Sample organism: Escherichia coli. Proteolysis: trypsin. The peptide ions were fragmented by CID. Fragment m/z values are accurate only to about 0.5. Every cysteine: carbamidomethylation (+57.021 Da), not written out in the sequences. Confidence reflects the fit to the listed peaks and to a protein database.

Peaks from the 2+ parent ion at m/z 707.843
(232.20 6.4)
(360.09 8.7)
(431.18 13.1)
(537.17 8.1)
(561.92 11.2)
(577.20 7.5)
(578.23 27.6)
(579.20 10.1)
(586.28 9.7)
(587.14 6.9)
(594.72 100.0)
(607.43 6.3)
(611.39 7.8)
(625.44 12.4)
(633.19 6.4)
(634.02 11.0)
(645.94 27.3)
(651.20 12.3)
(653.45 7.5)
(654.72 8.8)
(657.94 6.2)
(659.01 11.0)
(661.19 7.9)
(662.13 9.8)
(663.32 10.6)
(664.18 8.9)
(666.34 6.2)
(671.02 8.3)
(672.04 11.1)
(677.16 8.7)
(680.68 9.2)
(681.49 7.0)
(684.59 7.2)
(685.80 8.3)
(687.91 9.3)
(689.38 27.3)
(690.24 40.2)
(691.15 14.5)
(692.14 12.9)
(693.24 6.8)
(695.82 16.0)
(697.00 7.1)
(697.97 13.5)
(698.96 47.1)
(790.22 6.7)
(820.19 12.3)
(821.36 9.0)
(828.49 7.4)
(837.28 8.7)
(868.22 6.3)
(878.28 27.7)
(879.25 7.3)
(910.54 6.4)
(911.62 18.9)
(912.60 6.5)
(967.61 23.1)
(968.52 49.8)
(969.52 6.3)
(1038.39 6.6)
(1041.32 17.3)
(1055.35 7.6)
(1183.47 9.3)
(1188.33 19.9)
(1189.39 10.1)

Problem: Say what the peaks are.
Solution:
- y2, 232.20
- y3, 360.09
- y4, 431.18
- y5, 578.23
- y7, 821.36
- y8, 878.28
- y9, 1041.32
- y10, 1188.33
- y10^2, 594.72
- y11^2, 651.20
- b4, 537.17
- b7, 837.28
- b9, 1055.35
- b10, 1183.47
- b5-NH3, 577.20
- b7-NH3, 820.19
- b9-NH3, 1038.39
- b6-H2O or y6-NH3, 690.24
- precursor-H2O^2, 698.96
- y5 13C, 579.20
- y8 13C, 879.25
- y10 13C, 1189.39

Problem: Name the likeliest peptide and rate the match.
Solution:
1. LLFM(+31.99)GNEFAQGR, probability 90%

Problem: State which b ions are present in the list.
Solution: b4, b7, b9 and b10.